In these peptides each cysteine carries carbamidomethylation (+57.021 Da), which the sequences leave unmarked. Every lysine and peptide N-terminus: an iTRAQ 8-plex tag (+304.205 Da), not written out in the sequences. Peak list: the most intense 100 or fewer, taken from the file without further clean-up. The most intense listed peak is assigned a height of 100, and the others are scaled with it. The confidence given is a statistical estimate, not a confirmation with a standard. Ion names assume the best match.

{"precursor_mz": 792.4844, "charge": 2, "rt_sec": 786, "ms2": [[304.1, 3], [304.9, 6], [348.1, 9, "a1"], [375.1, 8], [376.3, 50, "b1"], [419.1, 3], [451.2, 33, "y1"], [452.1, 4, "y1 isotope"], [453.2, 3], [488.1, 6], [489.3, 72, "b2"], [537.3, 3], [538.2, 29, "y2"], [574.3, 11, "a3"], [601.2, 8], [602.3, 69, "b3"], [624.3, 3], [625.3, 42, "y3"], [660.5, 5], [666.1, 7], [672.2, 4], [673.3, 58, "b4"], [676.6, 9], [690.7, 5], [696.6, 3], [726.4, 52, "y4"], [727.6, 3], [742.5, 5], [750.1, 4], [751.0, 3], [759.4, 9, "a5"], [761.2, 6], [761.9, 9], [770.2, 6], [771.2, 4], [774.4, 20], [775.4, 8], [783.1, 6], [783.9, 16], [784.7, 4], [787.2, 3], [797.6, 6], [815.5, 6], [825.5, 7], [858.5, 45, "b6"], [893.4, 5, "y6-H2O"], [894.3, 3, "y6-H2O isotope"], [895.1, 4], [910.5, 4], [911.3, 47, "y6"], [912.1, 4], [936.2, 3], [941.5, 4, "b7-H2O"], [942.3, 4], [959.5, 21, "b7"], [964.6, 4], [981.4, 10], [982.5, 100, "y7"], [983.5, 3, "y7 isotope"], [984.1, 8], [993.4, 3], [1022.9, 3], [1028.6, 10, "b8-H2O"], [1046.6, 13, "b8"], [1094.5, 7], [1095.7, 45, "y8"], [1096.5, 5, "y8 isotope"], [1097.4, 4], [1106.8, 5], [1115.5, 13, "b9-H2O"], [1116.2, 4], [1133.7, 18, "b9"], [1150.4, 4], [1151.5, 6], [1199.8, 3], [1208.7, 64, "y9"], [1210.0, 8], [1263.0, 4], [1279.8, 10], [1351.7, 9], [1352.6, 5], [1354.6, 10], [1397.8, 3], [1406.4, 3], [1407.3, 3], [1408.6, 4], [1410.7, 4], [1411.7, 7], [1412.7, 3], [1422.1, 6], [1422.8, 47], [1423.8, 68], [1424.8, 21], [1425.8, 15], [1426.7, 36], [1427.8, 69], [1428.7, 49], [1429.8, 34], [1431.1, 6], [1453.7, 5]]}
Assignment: ALIANATSSK (99%)
PTMs: only the fixed ones | Molecular formula: C55[13C]14H122N18[15N]2O21 | Theoretical neutral mass: 1582.9504 Da | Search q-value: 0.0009 | Protein: Putative proline--tRNA ligase YHR020W (YHR020W, P38708) | Protein positions: 55-64 | Precursor neutral mass: 1582.954 Da | Termini: one end was not made by the enzyme

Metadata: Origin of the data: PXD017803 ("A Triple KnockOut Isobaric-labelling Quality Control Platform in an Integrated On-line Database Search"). Species sampled: Saccharomyces cerevisiae. The peptides come from proteins digested with trypsin. Tandem mass spectra were obtained by CID. Fragments were measured at unit resolution, so match them within 0.5 m/z.